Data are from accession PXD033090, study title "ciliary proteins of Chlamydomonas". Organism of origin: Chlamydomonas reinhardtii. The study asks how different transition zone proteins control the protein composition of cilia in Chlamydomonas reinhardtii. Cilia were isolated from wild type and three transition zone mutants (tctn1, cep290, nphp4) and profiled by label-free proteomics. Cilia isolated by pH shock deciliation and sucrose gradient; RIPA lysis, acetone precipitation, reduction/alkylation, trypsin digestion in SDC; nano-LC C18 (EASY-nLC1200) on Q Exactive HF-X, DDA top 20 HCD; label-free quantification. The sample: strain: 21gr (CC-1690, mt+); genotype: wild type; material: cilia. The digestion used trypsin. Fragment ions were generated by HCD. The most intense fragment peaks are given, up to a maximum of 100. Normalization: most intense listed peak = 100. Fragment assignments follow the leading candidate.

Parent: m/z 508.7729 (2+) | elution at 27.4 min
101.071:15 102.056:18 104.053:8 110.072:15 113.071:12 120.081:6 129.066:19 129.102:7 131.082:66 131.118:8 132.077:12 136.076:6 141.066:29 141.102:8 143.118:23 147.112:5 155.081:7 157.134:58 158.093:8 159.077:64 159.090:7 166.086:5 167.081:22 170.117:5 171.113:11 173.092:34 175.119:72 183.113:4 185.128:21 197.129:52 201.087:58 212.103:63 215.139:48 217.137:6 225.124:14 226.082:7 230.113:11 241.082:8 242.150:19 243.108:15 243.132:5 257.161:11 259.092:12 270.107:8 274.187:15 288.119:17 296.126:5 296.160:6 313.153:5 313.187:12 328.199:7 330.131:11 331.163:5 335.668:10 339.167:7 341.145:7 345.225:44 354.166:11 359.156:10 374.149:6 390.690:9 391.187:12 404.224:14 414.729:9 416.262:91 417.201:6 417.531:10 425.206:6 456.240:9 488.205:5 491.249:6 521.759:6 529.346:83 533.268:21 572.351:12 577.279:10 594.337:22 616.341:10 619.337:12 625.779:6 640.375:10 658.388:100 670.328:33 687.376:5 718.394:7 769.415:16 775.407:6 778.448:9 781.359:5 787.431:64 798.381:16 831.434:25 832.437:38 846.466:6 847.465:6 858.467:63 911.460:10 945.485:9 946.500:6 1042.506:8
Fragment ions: {"immonium E": 102.056, "a2": 131.082, "b2-H2O": 141.066, "int AV-CO": 143.118, "y1-NH3": 158.093, "b2": 159.077, "int AV": 171.113, "int AE-CO": 173.092, "y1": 175.119, "int AE": 201.087, "b3-H2O": 212.103, "int EL-CO": 215.139, "int EL-H2O": 225.124, "b3": 230.113, "int EE-H2O": 241.082, "int EL": 243.132, "y2-NH3": 257.161, "int EE": 259.092, "int SAE-H2O": 270.107, "y2": 274.187, "int SAE": 288.119, "y3-NH3": 328.199, "int AEE": 330.131, "a4": 331.163, "b4-H2O": 341.145, "y3": 345.225, "b4": 359.156, "y4": 416.262, "y5": 529.346, "y6-H2O": 640.375, "y6": 658.388, "y7-H2O": 769.415, "y7": 787.431, "y8": 858.467}
Matches:
#1 ASAEELAAVR (firm, 99%)
PTMs: none
Molecular formula: C42H73N13O16
Calculated monoisotopic mass: 1015.5298 Da
Error: +1.4 ppm
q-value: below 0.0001
Protein: Uncharacterized protein (CHLRE_03g161550v5, A8IFZ1)
Protein's organism: Chlamydomonas reinhardtii
Observed mass: 1015.531 Da
Probable second peptide in the scan: ALGSDANVIR/2 at m/z 508.28, with b2 185.128, b3 242.150, y5 572.351, y6 687.376, y8 831.434